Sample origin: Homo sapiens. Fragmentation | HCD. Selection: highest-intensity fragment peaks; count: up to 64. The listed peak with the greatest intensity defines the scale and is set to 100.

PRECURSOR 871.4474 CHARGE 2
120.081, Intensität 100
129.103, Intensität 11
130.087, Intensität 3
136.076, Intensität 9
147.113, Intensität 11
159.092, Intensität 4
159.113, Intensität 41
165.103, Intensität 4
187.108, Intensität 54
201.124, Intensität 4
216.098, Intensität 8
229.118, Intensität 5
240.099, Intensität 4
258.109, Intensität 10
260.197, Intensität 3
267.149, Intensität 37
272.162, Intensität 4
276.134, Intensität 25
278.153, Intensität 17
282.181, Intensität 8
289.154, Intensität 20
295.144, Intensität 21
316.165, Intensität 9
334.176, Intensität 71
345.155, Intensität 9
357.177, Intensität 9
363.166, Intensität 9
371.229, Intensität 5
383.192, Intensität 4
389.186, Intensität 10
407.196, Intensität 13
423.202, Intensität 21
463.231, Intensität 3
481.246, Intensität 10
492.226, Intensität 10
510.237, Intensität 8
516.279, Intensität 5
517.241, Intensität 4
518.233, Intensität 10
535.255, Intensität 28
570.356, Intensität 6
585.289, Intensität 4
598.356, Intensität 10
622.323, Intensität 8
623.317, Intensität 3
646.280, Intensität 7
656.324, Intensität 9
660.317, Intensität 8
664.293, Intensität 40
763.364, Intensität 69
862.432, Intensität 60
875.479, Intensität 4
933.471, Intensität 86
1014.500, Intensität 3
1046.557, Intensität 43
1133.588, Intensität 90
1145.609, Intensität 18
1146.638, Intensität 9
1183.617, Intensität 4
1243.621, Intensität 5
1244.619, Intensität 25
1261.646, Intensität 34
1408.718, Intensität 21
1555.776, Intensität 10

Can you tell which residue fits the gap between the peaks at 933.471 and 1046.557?
The residue mass of leucine or isoleucine (L/I) is 113.084, which matches the gap of 113.086.

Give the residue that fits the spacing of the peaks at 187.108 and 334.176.
For a gap of 147.068, the match is phenylalanine (F), with residue mass 147.068.

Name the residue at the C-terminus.
K = lysine.

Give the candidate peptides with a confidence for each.
SVFFQSLAVVEQEMK
P(correct): 99%

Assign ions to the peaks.
F immonium 120.08, y10 1133.59, y8 933.47, b3 334.18, y6 763.36, y7 862.43, b2 187.11, y9 1046.56, a2 159.11, y5 664.29, int(FF-CO) 267.15, y11 1261.65, y4 535.26, int(FQ) 276.13, y11-NH3 1244.62, int(FF) 295.14, y12 1408.72, int(FFQ) 423.20, y2 278.15, y3 407.20, y1-H2O 129.10, y1 147.11, b4 481.25, y4-NH3 518.23, y3-H2O 389.19, int(EQ) 258.11, y13 1555.78, int(FQS-H2O) 345.16, b3-H2O 316.17, int(FQS) 363.17, int(VEQ) 357.18, int(QS) 216.10, int(FFQS) 510.24, y11-H2O++ 622.32, y5-H2O 646.28, int(VE) 229.12, int(SLAV) 371.23, int(SL) 201.12, y4-H2O 517.24, int(SLA) 272.16, int(EQ-H2O) 240.10, b4-H2O 463.23, y1-NH3 130.09

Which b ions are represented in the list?
b2, b3 and b4.